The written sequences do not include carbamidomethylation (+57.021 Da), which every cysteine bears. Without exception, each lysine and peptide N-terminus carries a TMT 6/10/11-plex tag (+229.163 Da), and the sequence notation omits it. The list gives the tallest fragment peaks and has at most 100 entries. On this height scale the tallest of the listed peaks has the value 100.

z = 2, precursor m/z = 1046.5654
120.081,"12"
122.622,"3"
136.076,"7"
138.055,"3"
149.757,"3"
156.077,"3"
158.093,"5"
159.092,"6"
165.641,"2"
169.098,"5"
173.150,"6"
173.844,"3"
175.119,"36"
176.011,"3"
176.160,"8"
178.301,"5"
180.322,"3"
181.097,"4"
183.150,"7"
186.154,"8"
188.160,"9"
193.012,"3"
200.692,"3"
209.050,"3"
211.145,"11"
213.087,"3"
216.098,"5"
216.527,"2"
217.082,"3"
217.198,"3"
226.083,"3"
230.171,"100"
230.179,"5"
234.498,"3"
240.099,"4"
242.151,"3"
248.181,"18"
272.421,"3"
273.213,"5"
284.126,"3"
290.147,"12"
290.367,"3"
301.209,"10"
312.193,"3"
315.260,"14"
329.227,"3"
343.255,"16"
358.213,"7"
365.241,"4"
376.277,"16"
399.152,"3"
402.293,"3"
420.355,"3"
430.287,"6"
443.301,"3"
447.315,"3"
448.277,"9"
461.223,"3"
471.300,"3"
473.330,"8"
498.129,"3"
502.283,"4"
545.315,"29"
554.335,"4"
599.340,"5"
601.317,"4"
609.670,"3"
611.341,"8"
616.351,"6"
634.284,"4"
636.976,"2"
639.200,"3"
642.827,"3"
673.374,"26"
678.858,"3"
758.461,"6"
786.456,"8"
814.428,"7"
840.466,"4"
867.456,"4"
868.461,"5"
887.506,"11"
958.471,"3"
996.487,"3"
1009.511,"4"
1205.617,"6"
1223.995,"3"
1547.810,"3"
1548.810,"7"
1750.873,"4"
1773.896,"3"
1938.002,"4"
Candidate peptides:
#1 LSDAGITPLFLTSQEDR (99%)
Calculated monoisotopic mass: 2091.1051 Da
Matched intensity: 49%
Bonds covered: 10 of 16
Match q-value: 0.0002
Protein's organism: Mus musculus
Residues the ladder does not order: P8-T12, S13-E15
Identified fragments:
- 230.171: cleaved tag
- 175.119: y1
- 545.315: b3
- 673.374: b5
- 343.255: b1
- 315.260: a1
- 290.147: y2
- 120.081: imm. F
- 887.506: b7
- 786.456: b6
- 358.213: int PLF
- 1205.617: y10
- 616.351: b4
- 758.461: a6
- 430.287: b2
- 158.093: y1-17
- 634.284: y5
- 312.193: int ITP
- 471.300: int PLFL
- 1547.810: y14
- 402.293: a2
- 242.151: int AGI

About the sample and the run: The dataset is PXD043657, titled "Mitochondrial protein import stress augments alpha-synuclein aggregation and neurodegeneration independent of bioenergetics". The biological source of the sample is Mus musculus. Recorded for this sample: material: spinal cord, Triton X-100 insoluble fraction; extract: 0.5% Triton X-100 insoluble fraction. Protease for the digest: trypsin. The experiment used Orbitrap Fusion Lumos as its mass spectrometer.